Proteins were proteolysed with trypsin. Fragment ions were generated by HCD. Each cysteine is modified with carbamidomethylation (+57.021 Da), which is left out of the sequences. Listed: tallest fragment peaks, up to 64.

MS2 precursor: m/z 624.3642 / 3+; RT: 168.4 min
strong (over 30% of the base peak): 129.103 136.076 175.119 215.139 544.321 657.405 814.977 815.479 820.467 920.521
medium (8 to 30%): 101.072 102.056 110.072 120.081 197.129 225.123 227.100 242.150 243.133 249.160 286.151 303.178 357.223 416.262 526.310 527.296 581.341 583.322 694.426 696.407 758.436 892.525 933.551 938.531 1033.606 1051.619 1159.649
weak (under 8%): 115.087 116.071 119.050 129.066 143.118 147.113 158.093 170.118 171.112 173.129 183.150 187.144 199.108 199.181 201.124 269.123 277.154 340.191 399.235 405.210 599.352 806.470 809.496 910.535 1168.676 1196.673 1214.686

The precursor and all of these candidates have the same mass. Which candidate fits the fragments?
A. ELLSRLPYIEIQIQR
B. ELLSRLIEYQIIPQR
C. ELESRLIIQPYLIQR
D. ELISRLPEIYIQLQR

D, that is, ELISRLPEIYIQLQR. Matched b and y ions stand at 12 for A, 7 for B, 5 for C and 17 for D.

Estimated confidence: 99%
Fragment annotation: [(101.07, "imm Q"), (102.06, "a1"), (136.08, "imm Y"), (158.09, "y1-NH3"), (173.13, "internal IS-CO"), (175.12, "y1"), (201.12, "internal IS"), (215.14, "a2"), (225.12, "b2-H2O"), (242.15, "internal IQ"), (243.13, "b2"), (249.16, "internal IY-CO"), (277.15, "internal IY"), (286.15, "y2-NH3"), (303.18, "y2"), (357.22, "internal ISR"), (399.24, "y3-NH3"), (416.26, "y3"), (526.31, "b9(2+)"), (527.30, "y4-NH3"), (544.32, "y4"), (581.34, "b5-H2O"), (599.35, "b5"), (657.41, "y5"), (694.43, "b6-H2O"), (758.44, "y12(2+)"), (806.47, "y13-NH3(2+)"), (809.50, "b7"), (814.98, "y13(2+)"), (815.48, "y13(2+)+i"), (820.47, "y6"), (910.54, "a8"), (920.52, "b8-H2O"), (933.55, "y7"), (938.53, "b8"), (1033.61, "b9-H2O"), (1051.62, "b9"), (1159.65, "y9"), (1196.67, "b10-H2O"), (1214.69, "b10")]